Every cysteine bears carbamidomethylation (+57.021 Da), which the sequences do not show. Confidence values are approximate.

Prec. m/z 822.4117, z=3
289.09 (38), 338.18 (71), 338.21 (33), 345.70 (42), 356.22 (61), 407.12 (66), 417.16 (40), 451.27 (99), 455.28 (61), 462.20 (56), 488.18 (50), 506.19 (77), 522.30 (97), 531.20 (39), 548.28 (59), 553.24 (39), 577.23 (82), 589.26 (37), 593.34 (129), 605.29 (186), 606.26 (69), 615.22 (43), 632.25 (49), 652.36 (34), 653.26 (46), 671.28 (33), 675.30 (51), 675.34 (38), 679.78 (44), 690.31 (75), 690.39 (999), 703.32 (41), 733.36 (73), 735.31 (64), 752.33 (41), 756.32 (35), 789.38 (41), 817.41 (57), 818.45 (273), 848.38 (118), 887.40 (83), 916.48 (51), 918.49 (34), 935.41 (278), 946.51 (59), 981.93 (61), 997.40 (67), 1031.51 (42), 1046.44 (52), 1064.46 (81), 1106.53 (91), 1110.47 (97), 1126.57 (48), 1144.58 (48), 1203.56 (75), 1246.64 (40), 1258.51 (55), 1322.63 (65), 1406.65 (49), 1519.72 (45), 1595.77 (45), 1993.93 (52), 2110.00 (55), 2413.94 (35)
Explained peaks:
y2: 338.18
y3: 451.27
y4: 522.30
y5: 593.34
y6: 690.39
y6 2+: 345.70
y7: 818.45
y8: 946.51
y9: 1106.53
y18: 2110.00
b3: 356.22
b4: 455.28
b7: 817.41
b8: 916.48
b9: 1031.51
b10: 1144.58
b13: 1519.72
y10-NH3: 1203.56
y17-NH3: 1993.93
b3-H2O: 338.21
b6-H2O: 652.36
b10-H2O: 1126.57
internal VSQM[Oxidation]: 462.20
internal NCQQ: 531.20
First choice: ELIVSQM[Oxidation]VDITNCQQPAALYR (99%)
PTMs: oxidation on M7; Formula: C105H173N29O35S2; Theoretical neutral mass: 2464.2090 Da; Error: +1.7 ppm; Bonds covered: 14 of 20; Stretches of unproven order: E1-I3, S5-M7, T11-N12, Y20-R21

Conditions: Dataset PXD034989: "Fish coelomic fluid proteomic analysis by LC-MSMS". Digest: trypsin. Instrument used: timsTOF Pro.